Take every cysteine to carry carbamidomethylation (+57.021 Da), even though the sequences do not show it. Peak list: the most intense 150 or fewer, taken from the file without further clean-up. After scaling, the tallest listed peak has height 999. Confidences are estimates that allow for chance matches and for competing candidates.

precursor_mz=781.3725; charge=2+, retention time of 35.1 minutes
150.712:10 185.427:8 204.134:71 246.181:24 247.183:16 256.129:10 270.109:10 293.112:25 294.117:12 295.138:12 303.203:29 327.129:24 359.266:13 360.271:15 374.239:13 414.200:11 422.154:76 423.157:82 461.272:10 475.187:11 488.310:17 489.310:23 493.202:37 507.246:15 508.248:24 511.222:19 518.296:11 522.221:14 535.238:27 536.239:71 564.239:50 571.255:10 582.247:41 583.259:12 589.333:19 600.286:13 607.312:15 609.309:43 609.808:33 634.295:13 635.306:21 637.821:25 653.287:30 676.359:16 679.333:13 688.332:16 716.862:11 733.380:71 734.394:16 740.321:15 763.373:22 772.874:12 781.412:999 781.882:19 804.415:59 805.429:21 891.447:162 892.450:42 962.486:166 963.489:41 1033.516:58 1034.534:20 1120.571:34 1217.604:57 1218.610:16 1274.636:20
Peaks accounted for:
m/z 204.134: y2 +GK
m/z 303.203: y3 +V
m/z 374.239: y4 +A
m/z 461.272: y5 +S
m/z 518.296: y6 +G
m/z 589.333: y7 +A
m/z 676.359: y8 +S
m/z 733.380: y9 +G
m/z 804.415: y10 +A
m/z 891.447: y11 +S
m/z 962.486: y12 +A
m/z 1033.516: y13 +A
m/z 1120.571: y14 +S
m/z 1217.604: y15 +P
m/z 609.309: y15(2+)
m/z 1274.636: y16 +G
m/z 637.821: y16(2+)
m/z 688.332: y17(2+) +T
m/z 716.862: y18(2+) +G
m/z 679.333: y17-H2O(2+)
m/z 270.109: b3-H2O
m/z 327.129: b4-H2O
m/z 511.222: b6-H2O
m/z 582.247: b7-H2O
m/z 653.287: b8-H2O
m/z 740.321: b9-H2O
m/z 772.874: prec-NH3(2+)
m/z 256.129: int. TGP
m/z 414.200: int. PSAAS
m/z 609.808: y15(2+) isotope
m/z 892.450: y11 isotope
m/z 963.489: y12 isotope
m/z 1218.610: y15 isotope
Proposed sequence: EGTGPSAASAGSAGSAVGK
Reliability: secure, 99%
Molecular formula: C62H104N20O27
Calculated mass: 1560.7380 Da
Precursor mass error: -4.8 ppm
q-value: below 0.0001
Source protein: Eukaryotic translation initiation factor 3 subunit H (Eif3h, A0A9J7GKU3)
Location: 6-24
Taxon: Cricetulus griseus
Residues the ladder does not order: G18-K19

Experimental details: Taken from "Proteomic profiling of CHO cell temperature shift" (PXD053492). The origin of the sample is Cricetulus griseus. Experimental condition: strain: CHO-K1 (monoclonal antibody producing); material: cells; medium: SFM-II; treatment: temperature shift to 31 °C. Digestion: trypsin. Setup: Orbitrap Eclipse, HCD.